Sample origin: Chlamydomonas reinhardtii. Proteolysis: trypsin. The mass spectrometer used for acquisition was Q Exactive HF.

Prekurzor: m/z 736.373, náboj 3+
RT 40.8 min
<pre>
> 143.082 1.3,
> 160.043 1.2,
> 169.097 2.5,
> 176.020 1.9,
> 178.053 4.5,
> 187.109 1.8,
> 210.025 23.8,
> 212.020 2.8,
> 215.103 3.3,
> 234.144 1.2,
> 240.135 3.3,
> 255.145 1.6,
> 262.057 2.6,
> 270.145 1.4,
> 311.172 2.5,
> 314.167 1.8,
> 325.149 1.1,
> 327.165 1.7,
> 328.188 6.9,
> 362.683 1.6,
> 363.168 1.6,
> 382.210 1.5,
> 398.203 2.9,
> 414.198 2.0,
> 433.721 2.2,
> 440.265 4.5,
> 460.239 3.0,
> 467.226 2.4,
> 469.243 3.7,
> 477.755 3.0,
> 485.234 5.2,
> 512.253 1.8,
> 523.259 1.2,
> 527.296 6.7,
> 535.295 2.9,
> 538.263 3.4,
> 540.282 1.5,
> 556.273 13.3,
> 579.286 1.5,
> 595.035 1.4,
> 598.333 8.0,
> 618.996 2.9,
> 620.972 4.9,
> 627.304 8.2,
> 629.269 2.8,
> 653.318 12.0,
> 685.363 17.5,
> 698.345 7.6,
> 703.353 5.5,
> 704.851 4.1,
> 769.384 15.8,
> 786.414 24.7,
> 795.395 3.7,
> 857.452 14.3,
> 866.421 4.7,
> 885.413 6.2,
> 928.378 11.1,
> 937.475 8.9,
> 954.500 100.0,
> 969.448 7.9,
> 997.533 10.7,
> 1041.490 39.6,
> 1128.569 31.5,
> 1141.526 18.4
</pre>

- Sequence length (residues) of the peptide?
  A total of 26 residues.

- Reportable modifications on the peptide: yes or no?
  None.

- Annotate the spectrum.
  143.082 (b2) | 169.097 (internal-AP) | 240.135 (internal-AAP) | 255.145 (y2-NH3) | 270.145 (internal-PAT) | 311.172 (b4) | 327.165 (internal-AAPS) | 398.203 (b5) | 414.198 (internal-PSSAA) | 440.265 (y4) | 467.226 (b6-H2O) | 469.243 (y10-NH3++) | 477.755 (y10++) | 485.234 (b6) | 527.296 (y5) | 538.263 (b7-H2O) | 556.273 (b7) | 598.333 (y6) | 627.304 (b8) | 685.363 (y7) | 698.345 (b9) | 769.384 (b10) | 786.414 (y8) | 857.452 (y9) | 937.475 (b12) | 954.500 (y10) | 1128.569 (y12)

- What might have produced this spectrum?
  AAAPSSAAAAPAAASSPATSASPAPR
Match probability: 99%

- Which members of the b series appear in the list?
  b2, b4, b5, b6, b7, b8, b9, b10 and b12.

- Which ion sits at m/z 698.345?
  The peak at m/z 698.345 is assigned to b9, which represents the first 9 residues (AAAPSSAAA), charge 1+.